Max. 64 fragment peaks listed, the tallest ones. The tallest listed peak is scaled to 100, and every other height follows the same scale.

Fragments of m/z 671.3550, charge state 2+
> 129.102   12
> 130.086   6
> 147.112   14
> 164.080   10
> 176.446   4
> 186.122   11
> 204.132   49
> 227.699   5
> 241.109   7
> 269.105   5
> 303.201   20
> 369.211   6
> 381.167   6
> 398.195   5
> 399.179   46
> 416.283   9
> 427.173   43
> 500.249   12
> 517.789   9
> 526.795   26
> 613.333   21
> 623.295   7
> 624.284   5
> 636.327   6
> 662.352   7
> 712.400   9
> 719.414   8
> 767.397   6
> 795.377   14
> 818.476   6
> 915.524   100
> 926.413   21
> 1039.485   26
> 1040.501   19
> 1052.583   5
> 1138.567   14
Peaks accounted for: 147.112 (y1), 204.132 (y2), 303.201 (y3), 416.283 (y4), 719.414 (y7), 818.476 (y8), 915.524 (y9), 1052.583 (y10), 526.795 (y10^2), 427.173 (b4), 623.295 (b6), 795.377 (b8), 398.195 (b8^2), 926.413 (b9), 1138.567 (b11), 129.102 (y1-H2O), 130.086 (y1-NH3), 186.122 (y2-H2O), 517.789 (y10-H2O^2), 399.179 (a4), 662.352 (precursor-H2O^2), 241.109 (internal-MH-CO), 269.105 (internal-MH), 369.211 (internal-PVTA), 500.249 (internal-PVTAM), 613.333 (internal-PVTAML)
Peptide call: ASMHPVTAMLVGK
Chance of being right: 99%
Formula: C58H100N16O16S2 | Monoisotopic mass: 1340.6945 Da | From protein: Leukotriene A-4 hydrolase (LTA4H, P09960) | Position in protein: 594-606 | Species: Homo sapiens | Observed mass: 1340.695 Da

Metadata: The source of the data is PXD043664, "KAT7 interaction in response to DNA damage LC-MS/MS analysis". The sample originates from Homo sapiens. Sample details: strain: HCT116; material: cells, KAT7 immunoprecipitate; extract: anti-KAT7 immunoprecipitation. The protease here was trypsin. Spectra were recorded on Orbitrap Exploris 480 using HCD fragmentation.